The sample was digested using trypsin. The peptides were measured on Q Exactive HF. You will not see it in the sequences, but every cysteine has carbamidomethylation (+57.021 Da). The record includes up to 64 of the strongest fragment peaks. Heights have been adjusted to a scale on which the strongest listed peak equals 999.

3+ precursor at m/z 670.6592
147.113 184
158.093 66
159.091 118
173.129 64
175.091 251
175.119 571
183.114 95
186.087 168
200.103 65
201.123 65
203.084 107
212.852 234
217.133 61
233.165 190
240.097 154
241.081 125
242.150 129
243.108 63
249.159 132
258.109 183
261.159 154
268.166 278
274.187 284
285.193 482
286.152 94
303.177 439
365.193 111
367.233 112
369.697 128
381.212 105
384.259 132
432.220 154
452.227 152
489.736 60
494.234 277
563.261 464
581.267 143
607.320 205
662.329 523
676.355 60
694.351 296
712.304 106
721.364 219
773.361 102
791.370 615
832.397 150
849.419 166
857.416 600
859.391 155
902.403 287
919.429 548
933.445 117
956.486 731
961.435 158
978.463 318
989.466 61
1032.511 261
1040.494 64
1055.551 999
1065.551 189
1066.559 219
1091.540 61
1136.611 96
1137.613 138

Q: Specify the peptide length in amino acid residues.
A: It contains 16 residues.

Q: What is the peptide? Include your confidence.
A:
1. LNHELNQELQEVMEQR (prob. 99%)

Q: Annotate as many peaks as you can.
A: y1+ = 175.12, y2+ = 303.18, y3+ = 432.22, y4+ = 563.26, y5+ = 662.33, y6+ = 791.37, y7+ = 919.43, y8+ = 1032.51, b3+ = 365.19, b4+ = 494.23, b5+ = 607.32, b6+ = 721.36, b7+ = 849.42, b8+ = 978.46, b8++ = 489.74, b9+ = 1091.54, y1-NH3+ = 158.09, y2-NH3+ = 286.15, y6-H2O+ = 773.36, y7-NH3+ = 902.40, b7-NH3+ = 832.40, b8-NH3+ = 961.44, internal QE-H2O = 240.10, internal LQ = 242.15, internal NQ = 243.11, internal QE = 258.11